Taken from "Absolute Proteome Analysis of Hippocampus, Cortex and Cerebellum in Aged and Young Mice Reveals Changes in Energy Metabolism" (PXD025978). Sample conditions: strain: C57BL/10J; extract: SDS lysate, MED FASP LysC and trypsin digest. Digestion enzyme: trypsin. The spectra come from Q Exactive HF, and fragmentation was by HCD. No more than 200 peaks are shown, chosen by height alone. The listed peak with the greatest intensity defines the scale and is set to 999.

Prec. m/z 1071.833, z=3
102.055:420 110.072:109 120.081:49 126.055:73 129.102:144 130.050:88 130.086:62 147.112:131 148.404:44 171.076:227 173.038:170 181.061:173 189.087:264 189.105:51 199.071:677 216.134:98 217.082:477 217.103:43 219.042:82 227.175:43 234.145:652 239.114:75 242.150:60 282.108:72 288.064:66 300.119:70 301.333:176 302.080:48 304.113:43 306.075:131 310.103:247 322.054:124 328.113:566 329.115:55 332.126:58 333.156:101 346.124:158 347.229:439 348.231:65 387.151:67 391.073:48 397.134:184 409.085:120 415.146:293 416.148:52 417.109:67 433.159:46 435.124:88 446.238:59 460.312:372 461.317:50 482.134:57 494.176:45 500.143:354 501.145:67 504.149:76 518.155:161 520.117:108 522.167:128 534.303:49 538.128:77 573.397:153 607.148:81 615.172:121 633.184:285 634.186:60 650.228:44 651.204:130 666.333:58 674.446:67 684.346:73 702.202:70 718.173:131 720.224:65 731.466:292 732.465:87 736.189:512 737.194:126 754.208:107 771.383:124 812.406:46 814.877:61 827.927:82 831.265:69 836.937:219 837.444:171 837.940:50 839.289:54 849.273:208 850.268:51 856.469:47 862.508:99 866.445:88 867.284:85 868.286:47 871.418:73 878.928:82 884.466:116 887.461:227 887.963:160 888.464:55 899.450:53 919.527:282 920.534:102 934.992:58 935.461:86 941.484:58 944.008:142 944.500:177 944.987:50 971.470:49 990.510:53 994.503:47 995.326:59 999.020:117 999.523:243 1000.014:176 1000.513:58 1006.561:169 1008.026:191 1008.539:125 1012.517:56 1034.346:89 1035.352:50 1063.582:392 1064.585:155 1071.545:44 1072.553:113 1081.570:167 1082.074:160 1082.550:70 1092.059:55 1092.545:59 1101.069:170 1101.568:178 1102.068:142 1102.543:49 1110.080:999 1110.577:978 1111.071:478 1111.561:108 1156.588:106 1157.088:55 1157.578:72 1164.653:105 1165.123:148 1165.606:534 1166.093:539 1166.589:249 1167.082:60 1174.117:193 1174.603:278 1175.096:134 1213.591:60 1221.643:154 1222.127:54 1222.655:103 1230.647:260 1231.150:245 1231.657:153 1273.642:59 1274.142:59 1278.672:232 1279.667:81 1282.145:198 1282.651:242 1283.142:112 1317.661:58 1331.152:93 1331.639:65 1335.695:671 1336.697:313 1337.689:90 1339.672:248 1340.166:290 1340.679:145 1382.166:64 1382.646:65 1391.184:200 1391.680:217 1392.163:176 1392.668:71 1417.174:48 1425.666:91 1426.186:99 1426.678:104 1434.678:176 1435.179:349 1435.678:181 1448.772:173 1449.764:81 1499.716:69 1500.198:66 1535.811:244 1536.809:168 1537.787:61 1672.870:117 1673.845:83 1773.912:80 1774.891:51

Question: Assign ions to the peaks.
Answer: 147.112 y1+; 234.145 y2+; 347.229 y3+; 460.312 y4+; 573.397 y5+; 674.446 y6+; 731.466 y7+; 862.508 y8+; 919.527 y9+; 1006.561 y10+; 1063.582 y11+; 1221.643 y13+; 1278.672 y14+; 1335.695 y15+; 1448.772 y16+; 1535.811 y17+; 1672.870 y18+; 836.937 y18++; 1773.912 y19+; 887.461 y19++; 944.008 y20++; 1008.026 y21++; 1081.570 y22++; 1110.080 y23++; 1174.117 y24++; 1230.647 y25++; 1282.145 y26++; 1339.672 y27++; 1391.184 y28++; 1434.678 y29++; 217.082 b2+; 346.124 b3+; 433.159 b4+; 754.208 b7+; 867.284 b8+; 129.102 y1-H2O+; 130.086 y1-NH3+; 216.134 y2-H2O+; 827.927 y18-H2O++; 934.992 y20-H2O++; 999.020 y21-H2O++; 999.523 y21-NH3++; 1101.069 y23-H2O++; 1165.606 y24-NH3++; 1222.127 y25-NH3++; 1273.642 y26-NH3++; 1331.152 y27-NH3++; 1382.166 y28-H2O++; 1382.646 y28-NH3++; 1426.186 y29-NH3++; 199.071 b2-H2O+; 328.113 b3-H2O+; 415.146 b4-H2O+; 518.155 b5-H2O+; 633.184 b6-H2O+; 736.189 b7-H2O+; 849.273 b8-H2O+; 1034.346 b10-H2O+; 102.055 a1+; 189.087 a2+; 839.289 a8+; 219.042 int CD; 227.175 int LL; 239.114 int TH; 242.150 int LQ; 288.064 int SCD-H2O; 304.113 int SES; 306.075 int SCD; 322.054 int CDC; 332.126 int DCL; 333.156 int QGF; 409.085 int SCDC; 446.238 int LQGF; 110.072 Imm-H; 120.081 Imm-F; 329.115 b3-H2O+ isotope; 348.231 y3+ isotope; 416.148 b4-H2O+ isotope; 461.317 y4+ isotope; 634.186 b6-H2O+ isotope; 732.465 y7+ isotope; 737.194 b7-H2O+ isotope; 837.444 y18++ isotope; 837.940 y18++ 2nd isotope; 868.286 b8+ isotope; 887.963 y19++ isotope; 888.464 y19++ 2nd isotope; 920.534 y9+ isotope; 1035.352 b10-H2O+ isotope; 1064.585 y11+ isotope; 1082.074 y22++ isotope; 1101.568 y23-H2O++ isotope; 1102.068 y23-H2O++ 2nd isotope; 1110.577 y23++ isotope; 1111.071 y23++ 2nd isotope; 1222.655 y13+ isotope; 1231.150 y25++ isotope; 1231.657 y25++ 2nd isotope; 1274.142 y26-NH3++ isotope; 1279.667 y14+ isotope; 1282.651 y26++ isotope; 1283.142 y26++ 2nd isotope; 1336.697 y15+ isotope; 1337.689 y15+ 2nd isotope; 1340.166 y27++ isotope; 1340.679 y27++ 2nd isotope; 1391.680 y28++ isotope; 1426.678 y29-NH3++ isotope; 1435.179 y29++ isotope; 1435.678 y29++ 2nd isotope; 1449.764 y16+ isotope; 1536.809 y17+ isotope

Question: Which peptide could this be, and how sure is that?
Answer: ESESCDCLQGFQLTHSLGGGTGSGMGTLLISK (99%)